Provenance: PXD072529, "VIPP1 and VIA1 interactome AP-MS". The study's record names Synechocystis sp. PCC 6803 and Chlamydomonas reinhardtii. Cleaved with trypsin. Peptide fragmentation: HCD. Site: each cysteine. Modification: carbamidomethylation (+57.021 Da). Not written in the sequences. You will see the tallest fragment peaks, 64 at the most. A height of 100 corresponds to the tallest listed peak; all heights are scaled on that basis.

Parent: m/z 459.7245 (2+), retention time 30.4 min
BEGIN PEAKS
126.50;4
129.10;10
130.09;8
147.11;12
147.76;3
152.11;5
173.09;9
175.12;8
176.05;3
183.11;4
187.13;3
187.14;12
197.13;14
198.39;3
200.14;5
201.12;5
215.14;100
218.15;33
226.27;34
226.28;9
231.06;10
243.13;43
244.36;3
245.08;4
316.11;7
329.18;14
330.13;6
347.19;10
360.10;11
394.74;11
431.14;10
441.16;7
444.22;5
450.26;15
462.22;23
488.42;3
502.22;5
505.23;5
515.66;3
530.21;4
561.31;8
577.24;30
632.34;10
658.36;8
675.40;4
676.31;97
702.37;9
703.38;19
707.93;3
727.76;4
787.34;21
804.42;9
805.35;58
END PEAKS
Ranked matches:
#1 LEVDDEAK, confident
PTMs: none | Monoisotopic mass: 917.4342 Da | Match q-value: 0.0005 | From protein: 40S ribosomal protein S6 (CHLRE_09g400650v5, A8J1G8) | Location: 16-23 | Observed mass: 917.434 Da
Peaks accounted for:
  129.10 y1-18
  130.09 y1-17
  147.11 y1
  200.14 y2-18
  201.12 y2-17
  215.14 a2
  218.15 y2
  231.06 internal-DD
  243.13 b2
  245.08 internal-DE
  316.11 internal-DEA
  329.18 y3-18
  330.13 internal-VDD
  347.19 y3
  360.10 internal-DDE
  431.14 internal-DDEA
  462.22 y4
  577.24 y5
  676.31 y6
  787.34 y7-18
  805.35 y7